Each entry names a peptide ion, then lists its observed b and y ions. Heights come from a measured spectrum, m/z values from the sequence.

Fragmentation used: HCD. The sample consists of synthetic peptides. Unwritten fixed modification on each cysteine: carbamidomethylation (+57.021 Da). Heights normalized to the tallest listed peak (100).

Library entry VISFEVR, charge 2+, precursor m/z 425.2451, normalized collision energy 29
> 637.330; 100 <y5>
> 274.187; 13 <y2>
> 750.414; 10 <y6>
> 213.160; 10 <b2>
> 550.298; 6 <y4>
> 175.119; 5 <y1>
> 403.230; 3 <y3>
> 300.192; 1 <b3>
> 375.711; 1 <y6++>
> 275.653; 1 <y4++>
> 319.169; 1 <y5++>

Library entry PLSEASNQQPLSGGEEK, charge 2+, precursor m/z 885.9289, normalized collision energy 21
> 816.410; 100 <y8>
> 955.448; 45 <b9>
> 606.273; 32 <y6>
> 519.241; 23 <y5>
> 944.468; 23 <y9>
> 498.256; 20 <b5>
> 1273.602; 18 <y12>
> 780.860; 17 <y15++>
> 827.389; 16 <b8>
> 427.219; 15 <b4>
> 211.144; 14 <b2>
> 276.155; 11 <y2>
> 1344.639; 11 <y13>
> 298.176; 10 <b3>
> 1560.714; 10 <y15>
> 585.288; 10 <b6>
> 1186.570; 9 <y11>
> 1165.585; 9 <b11>
> 1072.527; 9 <y10>
> 1252.617; 7 <b12>
> 147.113; 7 <y1>
> 699.331; 7 <b7>
> 462.219; 6 <y4>
> 837.402; 5 <y16++>
> 1473.682; 4 <y14>
> 1624.745; 4 <b16>
> 719.357; 4 <y7>
> 405.198; 3 <y3>
> 1495.702; 3 <b15>
> 737.344; 1 <y14++>

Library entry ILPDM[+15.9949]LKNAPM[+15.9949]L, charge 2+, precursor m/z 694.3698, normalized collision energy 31
> 581.286; 100 <y10++>
> 376.190; 62 <y3>
> 1161.564; 21 <y10>
> 227.175; 16 <b2>
> 689.365; 16 <y6>
> 1064.511; 13 <y9>
> 279.137; 9 <y2>
> 949.485; 9 <y8>
> 447.227; 8 <y4>
> 637.828; 8 <y11++>
> 802.449; 8 <y7>
> 1012.550; 5 <b9>
> 561.270; 2 <y5>
> 586.291; 2 <b5>
> 132.102; 2 <y1>
> 532.759; 1 <y9++>

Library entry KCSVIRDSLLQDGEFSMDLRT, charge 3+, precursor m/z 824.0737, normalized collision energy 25
> 1171.559; 100 <y20++>
> 389.251; 91 <y3>
> 1091.544; 75 <y19++>
> 801.401; 67 <b14++>
> 708.369; 62 <b12++>
> 1041.485; 55 <b18++>
> 869.419; 51 <y7>
> 530.284; 50 <b9++>
> 586.826; 45 <b10++>
> 1055.483; 44 <y9>
> 722.350; 41 <y6>
> 120.066; 39 <y1>
> 650.856; 33 <b11++>
> 1170.510; 33 <y10>
> 806.388; 33 <y14++>
> 1059.562; 25 <b9>
> 635.318; 22 <y5>

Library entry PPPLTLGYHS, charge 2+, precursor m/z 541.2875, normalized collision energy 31
> 492.761; 100 <y9++>
> 887.462; 39 <y8>
> 444.235; 18 <y8++>
> 243.109; 15 <y2>
> 984.515; 13 <y9>
> 677.325; 12 <y6>
> 839.466; 11 <b8>
> 195.113; 10 <b2>
> 488.766; 7 <b9++>
> 790.409; 6 <y7>
> 463.194; 6 <y4>
> 576.278; 5 <y5>
> 405.250; 4 <b4>
> 676.403; 2 <b7>
> 406.172; 2 <y3>
> 619.381; 2 <b6>
> 506.297; 1 <b5>
> 106.050; 1 <y1>

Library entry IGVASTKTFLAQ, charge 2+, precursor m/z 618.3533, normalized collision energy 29
> 147.076; 100 <y1>
> 270.181; 65 <b3>
> 218.114; 61 <y2>
> 1089.630; 55 <b11>
> 171.113; 54 <b2>
> 966.525; 54 <y9>
> 1018.593; 44 <b10>
> 895.488; 43 <y8>
> 905.509; 34 <b9>
> 341.218; 23 <b4>
> 1122.615; 22 <y11>
> 808.456; 21 <y7>
> 707.409; 13 <y6>
> 545.319; 9 <b11++>
> 529.298; 8 <b6>
> 428.250; 7 <b5>
> 758.441; 7 <b8>
> 1065.594; 7 <y10>
> 657.393; 7 <b7>
> 509.800; 6 <b10++>
> 331.198; 6 <y3>
> 453.258; 5 <b9++>
> 478.266; 3 <y4>
> 579.314; 2 <y5>

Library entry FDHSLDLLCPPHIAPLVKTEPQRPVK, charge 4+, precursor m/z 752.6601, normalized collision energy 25
> 636.379; 100 <y17+++>
> 954.537; 57 <y8>
> 954.065; 53 <y17++>
> 870.160; 31 <y23+++>
> 803.454; 31 <y21+++>
> 400.162; 31 <b3>
> 963.501; 28 <b17++>
> 689.723; 23 <y18+++>
> 1101.503; 23 <b9>
> 941.473; 22 <b8>
> 905.539; 22 <y16++>
> 828.389; 21 <b7>
> 841.149; 21 <y22+++>
> 715.305; 18 <b6>
> 487.194; 17 <b4>
> 765.112; 16 <y20+++>
> 731.941; 14 <y13++>
> 600.278; 14 <b5>
> 477.772; 14 <y8++>
> 762.065; 13 <b20+++>
> 147.113; 13 <y1>
> 788.483; 12 <y14++>
> 541.819; 11 <y9++>
> 808.898; 11 <b14++>
> 716.838; 11 <b12++>
> 727.417; 10 <y19+++>
> 913.967; 10 <b16++>
> 343.234; 8 <y3>
> 362.727; 8 <y6++>
> 242.154; 5 <y6+++>

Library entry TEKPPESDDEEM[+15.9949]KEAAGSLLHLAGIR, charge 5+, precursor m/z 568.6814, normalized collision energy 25
> 720.020; 100 <y20+++>
> 652.667; 52 <y18+++>
> 231.098; 52 <b2>
> 691.009; 41 <y19+++>
> 341.674; 41 <b6++>
> 589.854; 34 <y12++>
> 554.335; 34 <y11++>
> 518.817; 32 <y10++>
> 529.346; 30 <y5>
> 416.262; 27 <y4>
> 528.296; 25 <y15+++>
> 614.324; 25 <y17+++>
> 333.706; 24 <y6++>
> 666.405; 23 <y6>
> 827.736; 22 <y23+++>
> 654.375; 20 <y13++>
> 571.310; 17 <y16+++>
> 682.341; 15 <b6>
> 442.703; 10 <b8++>
> 456.245; 9 <b4>
> 795.385; 9 <y22+++>
> 763.034; 8 <y21+++>
> 866.865; 8 <b15++>
> 345.224; 8 <y3>
> 385.190; 7 <b7++>
> 718.423; 7 <y14++>
> 578.245; 7 <b15+++>
> 359.193; 6 <b3>
> 175.119; 6 <y1>
> 554.566; 6 <b14+++>
> 500.217; 6 <b9++>
> 390.248; 6 <y7++>
> 629.260; 5 <b11++>
> 490.306; 5 <y9++>
> 779.489; 5 <y7>
> 1030.952; 5 <b19++>
> 277.153; 4 <b5++>
> 446.790; 4 <y8++>
> 974.410; 4 <b18++>
> 769.373; 3 <b7>
> 978.496; 3 <y18++>
> 511.552; 3 <b13+++>
> 479.284; 3 <y14+++>
> 702.777; 3 <b12++>
> 831.346; 3 <b14++>

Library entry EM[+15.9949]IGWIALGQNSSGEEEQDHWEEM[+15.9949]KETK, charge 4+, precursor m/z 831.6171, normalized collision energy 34
> 817.391; 100 <b7>
> 277.085; 83 <b2>
> 633.270; 77 <b5>
> 746.354; 69 <b6>
> 248.160; 66 <y2>
> 1004.415; 63 <y16++>
> 960.899; 62 <y15++>
> 1096.498; 56 <y8>
> 147.113; 51 <y1>
> 447.191; 49 <b4>
> 377.203; 45 <y3>
> 390.169; 44 <b3>
> 1016.461; 43 <y26+++>
> 910.419; 38 <y7>
> 1047.932; 36 <y17++>
> 1197.493; 36 <y20++>
> 261.130; 36 <y6+++>
> 652.333; 33 <y5>
> 617.282; 31 <y9++>
> 505.298; 30 <y4>
> 867.867; 28 <y13++>
> 1104.953; 28 <y18++>
> 781.376; 24 <y6>
> 932.389; 20 <y14++>

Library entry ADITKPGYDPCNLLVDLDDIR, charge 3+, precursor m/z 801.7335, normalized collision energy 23
> 845.436; 100 <y7>
> 746.368; 73 <y6>
> 723.340; 65 <b13++>
> 958.520; 57 <y8>
> 846.436; 48 <b8>
> 779.882; 26 <b14++>
> 937.951; 24 <y16++>
> 401.203; 23 <b4>
> 961.463; 23 <b9>
> 721.869; 22 <y12++>
> 529.298; 15 <b5>
> 631.341; 14 <y5>
> 288.203; 13 <y2>
> 518.257; 13 <y4>
> 886.930; 11 <b16++>
> 666.798; 11 <b12++>
> 1071.604; 10 <y9>
> 829.416; 10 <b15++>
> 300.155; 9 <b3>
> 1185.647; 8 <y10>
> 1052.523; 7 <y18++>
> 479.764; 6 <y8++>
> 175.119; 6 <y1>
> 1445.673; 5 <b13>
> 609.777; 5 <b11++>
> 1218.546; 4 <b11>
> 403.230; 4 <y3>
> 1001.999; 4 <y17++>
> 683.372; 3 <b7>
> 536.306; 3 <y9++>

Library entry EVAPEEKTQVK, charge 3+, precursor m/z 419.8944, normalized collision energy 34
> 479.764; 100 <y8++>
> 147.113; 35 <y1>
> 732.425; 31 <y6>
> 861.468; 31 <y7>
> 475.287; 21 <y4>
> 246.181; 19 <y2>
> 515.282; 15 <y9++>
> 603.382; 11 <y5>
> 374.240; 6 <y3>
> 229.118; 6 <b2>
> 431.237; 4 <y7++>
> 958.520; 4 <y8>
> 366.716; 1 <y6++>
> 302.195; 1 <y5++>
> 783.388; 1 <b7>